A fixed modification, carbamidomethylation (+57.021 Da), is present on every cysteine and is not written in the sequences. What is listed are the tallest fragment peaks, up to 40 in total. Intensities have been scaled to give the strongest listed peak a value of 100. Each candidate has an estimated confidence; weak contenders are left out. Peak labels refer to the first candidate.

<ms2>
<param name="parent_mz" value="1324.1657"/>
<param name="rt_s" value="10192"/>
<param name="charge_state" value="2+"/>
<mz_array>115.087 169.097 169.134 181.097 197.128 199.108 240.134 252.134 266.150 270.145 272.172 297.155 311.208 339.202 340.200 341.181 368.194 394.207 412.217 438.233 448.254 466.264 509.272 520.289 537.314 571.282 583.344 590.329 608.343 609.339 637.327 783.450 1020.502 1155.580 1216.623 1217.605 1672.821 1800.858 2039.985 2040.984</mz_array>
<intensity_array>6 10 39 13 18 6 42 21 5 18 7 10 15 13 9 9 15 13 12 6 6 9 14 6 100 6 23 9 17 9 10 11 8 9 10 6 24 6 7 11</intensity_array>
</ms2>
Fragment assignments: 272.172 is y2 +PR; 783.450 is y7; 1216.623 is y11; 1672.821 is y15; 1800.858 is y17 +GA; 2039.985 is y20 +PAA; 1020.502 is y20++; 240.134 is b3 +AAP; 339.202 is b4 +V; 537.314 is b6 +PT; 608.343 is b7 +A; 520.289 is y5-NH3; 590.329 is b7-H2O; 115.087 is a2; 311.208 is a4; 169.097 is int. AP; 169.134 is int. PV-CO; 181.097 is int. PT-H2O; 197.128 is int. PV; 199.108 is int. PT; 252.134 is int. PTA-H2O; 266.150 is int. PPA; 270.145 is int. PTA; 297.155 is int. PAAG; 341.181 is int. TAPA; 368.194 is int. PAAGA; 438.233 is int. PTAPA; 466.264 is int. PVPTA; 509.272 is int. PTAPAA; 2040.984 is y20 isotope
Proposed peptide: AAPVPTAPAAGAPLMDFGNDFVPPAPR, 90%
PTMs: none; Chemical formula: C121H183N31O34S; Share of listed intensity explained: 82%; Bond coverage: 9 of 26; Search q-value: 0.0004; Protein: Reticulon-4 (RTN4, Q9NQC3); Organism: Homo sapiens; Measured neutral mass: 2646.317 Da; Residues whose order the peaks leave open: A1-P3, P5-T6, P8-A10, G11-A12, P13-D16, F17-D20, F21-A25, P26-R27

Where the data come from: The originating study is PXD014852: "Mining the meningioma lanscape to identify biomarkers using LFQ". Organism of origin: Homo sapiens. Experimental condition: material: brain tumor tissue; clinical group: meningioma. The digestion used trypsin. The measurements used Q Exactive as the mass spectrometer and HCD for fragmentation.